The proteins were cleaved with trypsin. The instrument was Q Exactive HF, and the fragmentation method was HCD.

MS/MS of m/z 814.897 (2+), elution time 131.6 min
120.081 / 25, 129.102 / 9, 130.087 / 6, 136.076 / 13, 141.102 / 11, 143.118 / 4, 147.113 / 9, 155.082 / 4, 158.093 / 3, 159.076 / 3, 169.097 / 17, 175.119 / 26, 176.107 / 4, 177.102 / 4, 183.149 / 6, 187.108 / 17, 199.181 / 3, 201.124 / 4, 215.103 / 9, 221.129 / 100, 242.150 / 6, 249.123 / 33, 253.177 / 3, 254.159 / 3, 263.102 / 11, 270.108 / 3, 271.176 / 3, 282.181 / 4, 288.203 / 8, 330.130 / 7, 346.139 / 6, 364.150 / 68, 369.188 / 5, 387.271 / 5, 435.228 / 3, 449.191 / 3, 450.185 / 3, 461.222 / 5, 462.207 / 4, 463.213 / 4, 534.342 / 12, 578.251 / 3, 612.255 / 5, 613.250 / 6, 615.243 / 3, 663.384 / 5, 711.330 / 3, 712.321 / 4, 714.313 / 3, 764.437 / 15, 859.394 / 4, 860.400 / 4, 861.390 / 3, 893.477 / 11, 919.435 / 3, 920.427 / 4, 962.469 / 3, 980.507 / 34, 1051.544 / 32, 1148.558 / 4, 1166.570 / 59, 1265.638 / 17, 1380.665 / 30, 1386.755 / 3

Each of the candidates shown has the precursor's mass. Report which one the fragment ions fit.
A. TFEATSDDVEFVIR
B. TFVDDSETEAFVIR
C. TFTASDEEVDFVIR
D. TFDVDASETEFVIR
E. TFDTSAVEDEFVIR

Option D.

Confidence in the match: 0.99
Marked peaks: immonium F = 120.08, y(1)-NH3 = 158.09, internal-AS = 159.08, y(1) = 175.12, internal-DV-CO = 187.11, internal-DV = 215.10, a(2) = 221.13, b(2) = 249.12, internal-FD = 263.10, y(2)-NH3 = 271.18, y(2) = 288.20, internal-DVD = 330.13, b(3)-H2O = 346.14, b(3) = 364.15, y(3) = 387.27, y(4) = 534.34, b(5) = 578.25, y(5) = 663.38, y(6) = 764.44, y(7) = 893.48, y(8) = 980.51, y(9) = 1051.54, y(10)-H2O = 1148.56, y(10) = 1166.57, y(11) = 1265.64, y(12) = 1380.67